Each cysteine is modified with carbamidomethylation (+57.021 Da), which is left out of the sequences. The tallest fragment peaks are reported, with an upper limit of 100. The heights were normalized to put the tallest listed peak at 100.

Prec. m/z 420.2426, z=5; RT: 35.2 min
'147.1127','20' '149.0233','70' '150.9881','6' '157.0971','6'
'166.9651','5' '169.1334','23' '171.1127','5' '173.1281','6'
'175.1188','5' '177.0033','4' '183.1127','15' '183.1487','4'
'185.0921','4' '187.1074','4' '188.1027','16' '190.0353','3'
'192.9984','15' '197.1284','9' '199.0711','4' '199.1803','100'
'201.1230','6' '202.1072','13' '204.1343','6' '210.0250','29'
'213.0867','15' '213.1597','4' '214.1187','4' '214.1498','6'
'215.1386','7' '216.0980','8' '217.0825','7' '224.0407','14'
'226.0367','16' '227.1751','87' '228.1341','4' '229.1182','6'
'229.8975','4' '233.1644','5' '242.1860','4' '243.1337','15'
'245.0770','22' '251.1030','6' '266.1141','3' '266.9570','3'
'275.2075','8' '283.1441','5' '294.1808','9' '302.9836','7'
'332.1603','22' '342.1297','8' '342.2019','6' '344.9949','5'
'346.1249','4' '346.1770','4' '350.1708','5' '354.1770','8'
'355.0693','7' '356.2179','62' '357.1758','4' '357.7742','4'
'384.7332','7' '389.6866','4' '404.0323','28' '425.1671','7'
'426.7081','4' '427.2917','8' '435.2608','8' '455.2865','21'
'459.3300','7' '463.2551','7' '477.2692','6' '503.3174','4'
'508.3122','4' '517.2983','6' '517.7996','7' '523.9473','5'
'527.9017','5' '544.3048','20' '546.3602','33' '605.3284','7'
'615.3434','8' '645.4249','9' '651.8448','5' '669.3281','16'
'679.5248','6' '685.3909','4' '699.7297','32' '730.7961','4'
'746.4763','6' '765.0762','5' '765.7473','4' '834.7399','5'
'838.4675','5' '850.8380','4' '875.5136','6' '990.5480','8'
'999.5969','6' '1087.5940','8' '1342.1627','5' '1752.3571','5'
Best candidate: LIEVIAGVNTPDETVSAIKK
Probability correct: 0.99
Not ruled out: nothing close
Mods: none
Observed mass: 2096.177 Da
Peak labels: y1 = 147.1127; a2 = 199.1803; b2 = 227.1751; internal-AGV = 228.1341; y2 = 275.2075; internal-PDE = 342.1297; internal-IEV = 342.2019; internal-DET = 346.1249; b3 = 356.2179; a4 = 427.2917; b4 = 455.2865; y4 = 459.3300; y10(2+) = 544.3048; y5 = 546.3602; y6 = 645.4249; y12(2+) = 651.8448; prec(3+) = 699.7297; y7 = 746.4763; y8 = 875.5136; y9 = 990.5480; y10 = 1087.5940

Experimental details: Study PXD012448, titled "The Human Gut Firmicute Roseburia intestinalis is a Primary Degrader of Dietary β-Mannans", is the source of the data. The sample originates from Roseburia intestinalis L1-82. Sample details: strain: L1-82; genome: PRJNA30005; medium: YCFA with 0.5% acetylated galactoglucomannan; time: mid-exponential phase. Enzyme: trypsin. For these measurements the instrument was Q Exactive and fragmentation was done by HCD.